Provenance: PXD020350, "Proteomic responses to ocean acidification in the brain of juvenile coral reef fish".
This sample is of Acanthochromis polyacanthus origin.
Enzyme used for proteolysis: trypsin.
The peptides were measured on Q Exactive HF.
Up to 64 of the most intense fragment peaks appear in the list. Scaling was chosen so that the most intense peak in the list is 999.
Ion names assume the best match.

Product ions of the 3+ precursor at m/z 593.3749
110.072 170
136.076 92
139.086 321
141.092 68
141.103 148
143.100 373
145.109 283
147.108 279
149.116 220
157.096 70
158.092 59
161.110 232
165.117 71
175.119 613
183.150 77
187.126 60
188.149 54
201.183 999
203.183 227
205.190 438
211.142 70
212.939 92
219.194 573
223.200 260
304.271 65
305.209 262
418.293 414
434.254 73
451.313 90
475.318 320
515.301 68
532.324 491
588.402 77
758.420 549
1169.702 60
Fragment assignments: 158.092 is y1-NH3; 175.119 is y1; 418.293 is b1; 475.318 is b2; 515.301 is y4-NH3; 532.324 is y4; 588.402 is b3; 758.420 is y6
Match: [+304.2054]-LGIK[+304.2054]PEPLFR
Chance of being right: 0.99
Modifications: an iTRAQ 8-plex tag on the N-terminus and an iTRAQ 8-plex tag on K4; Molecular formula: C70[13C]14H140N20[15N]2O19; Theoretical neutral mass: 1777.1075 Da; Matched intensity: 31%; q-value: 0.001; Protein's organism: Acanthochromis polyacanthus; Observed mass: 1777.103 Da